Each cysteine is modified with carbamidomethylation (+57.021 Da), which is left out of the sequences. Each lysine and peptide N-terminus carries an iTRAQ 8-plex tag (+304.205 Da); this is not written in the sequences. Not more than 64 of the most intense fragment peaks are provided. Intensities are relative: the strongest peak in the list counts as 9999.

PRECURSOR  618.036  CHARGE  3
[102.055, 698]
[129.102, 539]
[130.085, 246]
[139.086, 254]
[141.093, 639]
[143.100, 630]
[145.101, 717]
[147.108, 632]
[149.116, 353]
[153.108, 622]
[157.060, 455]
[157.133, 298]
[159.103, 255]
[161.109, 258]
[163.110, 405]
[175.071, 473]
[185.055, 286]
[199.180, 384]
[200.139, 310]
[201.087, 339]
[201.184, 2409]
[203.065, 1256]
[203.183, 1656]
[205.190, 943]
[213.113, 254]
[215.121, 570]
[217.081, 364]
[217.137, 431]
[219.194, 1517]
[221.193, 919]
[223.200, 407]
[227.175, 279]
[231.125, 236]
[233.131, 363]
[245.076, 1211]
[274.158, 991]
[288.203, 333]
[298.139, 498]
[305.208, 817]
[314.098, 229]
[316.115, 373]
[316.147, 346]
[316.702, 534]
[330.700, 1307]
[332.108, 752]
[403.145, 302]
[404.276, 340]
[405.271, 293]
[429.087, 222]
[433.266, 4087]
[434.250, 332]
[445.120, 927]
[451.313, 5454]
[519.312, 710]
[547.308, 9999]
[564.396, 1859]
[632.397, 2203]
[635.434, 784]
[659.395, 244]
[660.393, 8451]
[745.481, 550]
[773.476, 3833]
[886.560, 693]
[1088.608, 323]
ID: QNLILSDEAIK
Certainty: 0.99
Molecular formula: C68[13C]14H142N20[15N]2O25 | Monoisotopic mass: 1851.0927 Da | Intensity explained: 69% | Bonds covered: 9 of 10 | Observed mass: 1851.086 Da | Order not shown by the fragments: S6-D7
Fragment matches:
[102.055, 698] [E immonium]
[129.102, 539] [?]
[130.085, 246] [?]
[139.086, 254] [?]
[141.093, 639] [?]
[143.100, 630] [?]
[145.101, 717] [?]
[147.108, 632] [?]
[149.116, 353] [?]
[153.108, 622] [?]
[157.060, 455] [?]
[157.133, 298] [?]
[159.103, 255] [?]
[161.109, 258] [?]
[163.110, 405] [?]
[175.071, 473] [int SD-CO]
[185.055, 286] [int SD-H2O]
[199.180, 384] [int LI-CO]
[200.139, 310] [?]
[201.087, 339] [int EA]
[201.184, 2409] [?]
[203.065, 1256] [int SD]
[203.183, 1656] [?]
[205.190, 943] [?]
[213.113, 254] [?]
[215.121, 570] [?]
[217.081, 364] [int DE-CO]
[217.137, 431] [?]
[219.194, 1517] [?]
[221.193, 919] [?]
[223.200, 407] [?]
[227.175, 279] [int LI]
[231.125, 236] [?]
[233.131, 363] [?]
[245.076, 1211] [int DE]
[274.158, 991] [?]
[288.203, 333] [?]
[298.139, 498] [int LSD-H2O]
[305.208, 817] [cleaved tag]
[314.098, 229] [int SDE-H2O]
[316.115, 373] [int DEA]
[316.147, 346] [int LSD]
[316.702, 534] [?]
[330.700, 1307] [?]
[332.108, 752] [int SDE]
[403.145, 302] [int SDEA]
[404.276, 340] [?]
[405.271, 293] [a1]
[429.087, 222] [?]
[433.266, 4087] [b1]
[434.250, 332] [?]
[445.120, 927] [?]
[451.313, 5454] [y1]
[519.312, 710] [a2]
[547.308, 9999] [b2]
[564.396, 1859] [y2]
[632.397, 2203] [a3]
[635.434, 784] [y3]
[659.395, 244] [?]
[660.393, 8451] [b3]
[745.481, 550] [a4]
[773.476, 3833] [b4]
[886.560, 693] [b5]
[1088.608, 323] [b7]

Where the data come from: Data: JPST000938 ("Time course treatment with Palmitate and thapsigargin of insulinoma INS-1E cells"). organism=Rattus rattus. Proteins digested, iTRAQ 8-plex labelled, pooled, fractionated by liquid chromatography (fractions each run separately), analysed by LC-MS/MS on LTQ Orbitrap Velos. Experimental condition: material: INS-1E insulinoma cells; strain: INS-1E. Protease for the digest: trypsin. The mass spectrometer used was LTQ Orbitrap Velos, with HCD as the fragmentation method.